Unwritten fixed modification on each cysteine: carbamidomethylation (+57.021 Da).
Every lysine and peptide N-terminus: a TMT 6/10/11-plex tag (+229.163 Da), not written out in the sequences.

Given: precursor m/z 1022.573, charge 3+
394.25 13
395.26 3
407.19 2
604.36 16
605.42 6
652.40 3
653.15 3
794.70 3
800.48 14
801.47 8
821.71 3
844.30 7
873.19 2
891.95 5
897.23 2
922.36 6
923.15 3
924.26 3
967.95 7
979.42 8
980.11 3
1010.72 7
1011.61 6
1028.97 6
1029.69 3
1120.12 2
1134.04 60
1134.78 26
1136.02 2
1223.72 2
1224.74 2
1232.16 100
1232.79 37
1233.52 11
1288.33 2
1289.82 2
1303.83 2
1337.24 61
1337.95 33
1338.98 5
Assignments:
- 394.25: y3
- 395.26: y3 iso1
- 604.36: y5
- 605.42: y5 iso1
- 652.40: b7(2+)
- 794.70: b10(2+)
- 800.48: y7
- 801.47: y7 iso1
- 844.30: b11(2+)
- 922.36: b13(2+)
- 979.42: b14(2+)
- 980.11: y19-H2O(2+)
- 1010.72: y9
- 1011.61: y9 iso1
- 1028.97: b15(2+)
- 1134.04: b17(2+)
- 1223.72: y11
- 1232.16: b19(2+)
- 1303.83: b7
- 1337.24: b21(2+)
Candidate peptides:
#1 KYAHMVDVGQVGVNVPIPVPLPMF [90%]
Chemical formula: C138[13C]8H231N31[15N]2O34S2
Calculated mass: 3064.7012 Da
Explained intensity: 69%
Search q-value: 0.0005
Source protein: Methylmalonate-semialdehyde/malonate-semialdehyde dehydrogenase [acylating], mitochondrial (Aldh6a1, Q02253)
Position in protein: 459-482
Precursor neutral mass: 3064.697 Da
Order not shown by the fragments: K1-D7, V8-Q10, G12-V13, P16-I17, P18-V19, P20-L21, P22-F24

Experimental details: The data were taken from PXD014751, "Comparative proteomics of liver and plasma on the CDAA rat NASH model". Sample species: Rattus norvegicus. Conditions of this sample: strain: Han Wistar (RjHan:WI); time: 12 weeks on diet; diet: CDAA and CSAA animals mixed in one TMT plex. Digestion enzyme: trypsin. For these measurements the instrument was Orbitrap Fusion Lumos and fragmentation was done by CID. MS2 resolution: low (0.5 m/z tolerance).